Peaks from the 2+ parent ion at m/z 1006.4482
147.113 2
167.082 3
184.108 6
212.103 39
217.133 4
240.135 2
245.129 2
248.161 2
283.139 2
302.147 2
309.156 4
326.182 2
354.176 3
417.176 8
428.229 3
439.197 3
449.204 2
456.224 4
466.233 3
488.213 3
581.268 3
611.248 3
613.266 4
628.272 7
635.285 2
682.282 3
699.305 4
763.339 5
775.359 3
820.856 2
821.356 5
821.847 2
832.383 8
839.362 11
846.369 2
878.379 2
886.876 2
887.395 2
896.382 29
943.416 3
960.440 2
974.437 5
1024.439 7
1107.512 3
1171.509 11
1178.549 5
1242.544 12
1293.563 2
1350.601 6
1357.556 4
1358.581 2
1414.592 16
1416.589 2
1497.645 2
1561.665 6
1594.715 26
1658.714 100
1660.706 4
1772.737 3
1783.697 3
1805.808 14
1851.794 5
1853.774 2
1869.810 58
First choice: AAPNPFGDAFQGPEM(+15.99)W(+31.99)TK (0.90)
Calculated mass: 2010.8782 Da
Mass error: +1.8 ppm
Explained intensity: 88%
Backbone bonds with an ion: 14 of 17
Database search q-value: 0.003
Ion assignments: 147.113 = y(1), 184.108 = internal-PN-CO, 212.103 = internal-PN, 217.133 = internal-PF-CO, 240.135 = b(3), 245.129 = internal-PF, 248.161 = y(2), 283.139 = internal-APN, 302.147 = internal-PFG, 309.156 = internal-PNP, 326.182 = a(4), 354.176 = b(4), 417.176 = internal-PFGD, 449.204 = y(3)-NH3, 456.224 = internal-PNPF, 466.233 = y(3), 488.213 = internal-PFGDA, 581.268 = b(6)-NH3, 613.266 = y(4), 628.272 = internal-PNPFGD, 635.285 = internal-PFGDAF, 775.359 = y(6)-CH4SO, 820.856 = y(14)-H2O(2+), 821.356 = y(6)-H2O, 832.383 = y(7)-CH4SO, 839.362 = y(6), 878.379 = y(7)-H2O, 886.876 = y(15)(2+), 896.382 = y(7), 960.440 = y(8)-CH4SO, 1024.439 = y(8), 1107.512 = y(9)-CH4SO, 1171.509 = y(9), 1178.549 = y(10)-CH4SO, 1242.544 = y(10), 1350.601 = y(12)-CH4SO, 1414.592 = y(12), 1561.665 = y(13), 1594.715 = y(14)-CH4SO, 1658.714 = y(14), 1805.808 = y(16)-CH4SO, 1851.794 = y(16)-H2O, 1869.810 = y(16)

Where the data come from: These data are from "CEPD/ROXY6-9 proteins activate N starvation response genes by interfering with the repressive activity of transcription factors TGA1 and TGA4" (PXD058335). The sample originates from Arabidopsis thaliana. Conditions of this sample: strain: Col-0; material: root; treatment: biotin 150 µM, 1 h; extract: streptavidin pull-down of biotinylated proteins. Digest: trypsin. Data acquired on Q Exactive HF. The software merged each recognised isotope cluster into one peak at charge 1.